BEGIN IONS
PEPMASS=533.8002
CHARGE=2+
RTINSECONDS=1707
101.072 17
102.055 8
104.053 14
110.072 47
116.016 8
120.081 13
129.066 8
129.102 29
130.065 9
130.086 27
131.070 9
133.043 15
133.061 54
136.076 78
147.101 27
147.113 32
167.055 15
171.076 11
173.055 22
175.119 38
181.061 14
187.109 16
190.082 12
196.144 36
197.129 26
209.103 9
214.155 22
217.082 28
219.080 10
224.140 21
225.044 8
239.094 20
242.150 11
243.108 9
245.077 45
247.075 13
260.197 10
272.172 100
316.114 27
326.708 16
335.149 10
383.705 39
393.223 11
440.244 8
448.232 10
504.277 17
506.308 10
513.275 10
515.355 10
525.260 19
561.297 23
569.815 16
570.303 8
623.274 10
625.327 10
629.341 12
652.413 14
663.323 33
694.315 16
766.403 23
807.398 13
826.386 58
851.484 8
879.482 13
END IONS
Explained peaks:
| m/z | ion |
|---|---|
| 102.055 | E immonium |
| 110.072 | H immonium |
| 129.102 | y1-H2O |
| 130.086 | y1-NH3 |
| 147.113 | y1 |
| 217.082 | a2 |
| 245.077 | b2 |
| 260.197 | y2 |
| 316.114 | b3 |
| 326.708 | y6++ |
| 393.223 | int. HAAL |
| 515.355 | y5 |
| 623.274 | b6 |
| 652.413 | y6 |
| 694.315 | b7 |
| 807.398 | b8 |
Likeliest peptide: DEAVHAALLK 99%
Modified residues: none | Formula: C47H79N13O15 | Precursor mass error: +3.7 ppm | Share of listed intensity explained: 26% | Cleavages seen: 8 of 9 | Protein's organism: Chlamydomonas reinhardtii | Measured neutral mass: 1065.586 Da

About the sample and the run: The specimen is from Chlamydomonas reinhardtii. The sample: strain: 21gr (CC-1690, mt+); genotype: wild type; material: cilia. Enzymatic digestion was performed using trypsin. Tandem mass spectra were obtained on Q Exactive HF by means of HCD fragmentation.